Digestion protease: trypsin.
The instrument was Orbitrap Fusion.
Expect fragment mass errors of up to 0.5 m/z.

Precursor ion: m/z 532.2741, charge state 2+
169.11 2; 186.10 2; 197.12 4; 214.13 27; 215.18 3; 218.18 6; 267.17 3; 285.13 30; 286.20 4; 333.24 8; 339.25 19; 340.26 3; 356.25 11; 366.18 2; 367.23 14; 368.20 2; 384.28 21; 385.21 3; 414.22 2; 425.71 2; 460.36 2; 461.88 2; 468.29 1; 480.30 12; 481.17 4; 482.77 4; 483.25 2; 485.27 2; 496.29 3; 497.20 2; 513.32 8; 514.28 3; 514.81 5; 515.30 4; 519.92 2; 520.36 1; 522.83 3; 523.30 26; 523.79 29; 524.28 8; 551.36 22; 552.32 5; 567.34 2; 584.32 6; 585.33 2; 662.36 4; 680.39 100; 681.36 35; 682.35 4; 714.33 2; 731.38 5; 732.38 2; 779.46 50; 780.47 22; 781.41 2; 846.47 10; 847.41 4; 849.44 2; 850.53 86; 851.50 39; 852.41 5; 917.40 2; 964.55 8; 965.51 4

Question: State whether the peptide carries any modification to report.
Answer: Nope.

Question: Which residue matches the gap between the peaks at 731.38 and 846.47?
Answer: gap=115.09; residue=aspartate (D); residue mass=115.03

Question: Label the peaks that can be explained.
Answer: 197.12 (b2-NH3), 214.13 (b2), 218.18 (y2), 267.17 (b3-H2O), 285.13 (b3), 333.24 (y3), 356.25 (a4), 366.18 (b4-H2O), 367.23 (b4-NH3), 368.20 (b4-NH3 M+1), 384.28 (b4), 385.21 (b4 M+1), 480.30 (y4), 481.17 (y4 M+1), 482.77 (y9++), 496.29 (b5-NH3), 513.32 (b5), 514.28 (b5 M+1), 523.30 (precursor-H2O++), 551.36 (y5), 552.32 (y5 M+1), 567.34 (b6-NH3), 584.32 (b6), 585.33 (b6 M+1), 662.36 (y6-H2O), 680.39 (y6), 681.36 (y6 M+1), 714.33 (b7-NH3), 731.38 (b7), 732.38 (b7 M+1), 779.46 (y7), 780.47 (y7 M+1), 846.47 (b8), 847.41 (b8 M+1), 850.53 (y8), 851.50 (y8 M+1), 917.40 (b9), 964.55 (y9), 965.51 (y9 M+1)

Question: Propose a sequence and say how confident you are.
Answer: VNAVEAFDAK
Match confidence: 99%

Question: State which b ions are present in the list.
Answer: b2, b3, b4, b5, b6, b7, b8 and b9.

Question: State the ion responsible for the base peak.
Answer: Assignment for m/z 680.39: y6, i.e. the last 6 residues (EAFDAK), charge 1+.

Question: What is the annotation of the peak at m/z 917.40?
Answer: m/z 917.40 is due to b9, that is, the first 9 residues (VNAVEAFDA), charge 1+.